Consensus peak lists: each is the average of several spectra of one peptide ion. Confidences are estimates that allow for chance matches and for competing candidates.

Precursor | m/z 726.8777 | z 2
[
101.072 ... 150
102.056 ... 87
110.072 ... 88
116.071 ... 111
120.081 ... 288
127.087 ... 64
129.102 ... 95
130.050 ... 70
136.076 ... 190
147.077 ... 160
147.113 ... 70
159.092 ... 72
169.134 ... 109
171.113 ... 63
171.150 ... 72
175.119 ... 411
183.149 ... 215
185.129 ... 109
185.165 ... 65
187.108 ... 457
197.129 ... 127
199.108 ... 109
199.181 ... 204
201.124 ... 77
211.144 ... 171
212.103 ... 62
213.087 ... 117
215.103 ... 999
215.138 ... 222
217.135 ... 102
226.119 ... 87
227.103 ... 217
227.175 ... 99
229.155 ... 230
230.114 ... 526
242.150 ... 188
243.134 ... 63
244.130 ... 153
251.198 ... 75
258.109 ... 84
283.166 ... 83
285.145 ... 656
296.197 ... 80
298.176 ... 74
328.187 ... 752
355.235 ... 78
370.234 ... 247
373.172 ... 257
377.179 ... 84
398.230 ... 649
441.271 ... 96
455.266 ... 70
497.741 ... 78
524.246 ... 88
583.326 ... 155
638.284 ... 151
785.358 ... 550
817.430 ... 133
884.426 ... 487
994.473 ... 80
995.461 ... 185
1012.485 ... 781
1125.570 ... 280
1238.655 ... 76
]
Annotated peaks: 175.12 y1; 377.18 y3; 524.25 y4; 638.28 y5; 785.36 y6; 884.43 y7; 1012.49 y8; 1125.57 y9; 1238.66 y10; 215.10 b2; 328.19 b3; 441.27 b4; 994.47 y8-H2O; 995.46 y8-NH3; 497.74 y8-H2O++; 187.11 a2; 199.18 internal LI-CO; 227.18 internal LI; 242.15 internal IQ; 355.24 internal LIQ; 101.07 immonium Q; 120.08 immonium F
Putative peptide: DVLIQVFNFSDR
Confidence in the match: 99%
Molecular formula: C66H101N17O20
Matched intensity: 50%
Residues the ladder does not order: D1-V2, S10-D11

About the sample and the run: Species: Escherichia coli. Ion dissociation was performed by HCD.